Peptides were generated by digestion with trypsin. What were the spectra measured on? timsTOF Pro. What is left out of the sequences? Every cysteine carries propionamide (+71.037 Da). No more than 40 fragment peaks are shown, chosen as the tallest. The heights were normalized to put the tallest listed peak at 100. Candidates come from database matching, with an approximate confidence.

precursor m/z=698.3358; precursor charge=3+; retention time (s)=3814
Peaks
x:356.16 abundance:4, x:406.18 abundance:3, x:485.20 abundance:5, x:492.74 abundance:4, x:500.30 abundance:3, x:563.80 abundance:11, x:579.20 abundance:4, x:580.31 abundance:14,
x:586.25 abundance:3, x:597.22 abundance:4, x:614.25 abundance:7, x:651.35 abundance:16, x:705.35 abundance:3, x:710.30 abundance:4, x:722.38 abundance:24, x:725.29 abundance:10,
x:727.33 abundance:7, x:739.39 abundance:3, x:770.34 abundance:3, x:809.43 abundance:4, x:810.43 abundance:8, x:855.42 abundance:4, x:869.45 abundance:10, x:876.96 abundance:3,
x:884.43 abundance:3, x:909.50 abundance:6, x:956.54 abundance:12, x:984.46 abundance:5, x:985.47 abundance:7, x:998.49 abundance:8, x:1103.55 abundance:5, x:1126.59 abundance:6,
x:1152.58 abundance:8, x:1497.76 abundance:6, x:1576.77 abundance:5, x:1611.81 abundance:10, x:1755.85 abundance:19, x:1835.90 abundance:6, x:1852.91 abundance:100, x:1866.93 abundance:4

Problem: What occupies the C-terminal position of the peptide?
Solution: Lysine, i.e. K.

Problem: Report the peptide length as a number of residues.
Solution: The peptide is 19 residues long.

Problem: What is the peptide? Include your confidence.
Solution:
1. [Gln->pyro-Glu]-QEPGSNEEIKEFAAGYNVK (confidence 99%)

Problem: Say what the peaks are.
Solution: 1852.91 y17 | 722.38 y7 | 1755.85 y16 | 651.35 y6 | 580.31 y5 | 563.80 y10^2 | 1611.81 y14 | 869.45 y8 | 998.49 y9 | 1835.90 y17-17 | 1497.76 y13 | 1126.59 y10 | 356.16 int. PGSN | 579.20 b6-17 | 705.35 y7-17 | 406.18 int. AGYN

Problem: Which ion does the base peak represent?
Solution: The peak at m/z 1852.91 is y17: the last 17 residues (PGSNEEIKEFAAGYNVK), charge 1+.

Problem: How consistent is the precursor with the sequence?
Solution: Calculation gives m/z 698.3322, hence an error of +5.1 ppm.

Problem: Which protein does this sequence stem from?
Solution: Phospholipid hydroperoxide glutathione peroxidase GPX4 (GPX4, P36969), residues 108 to 126.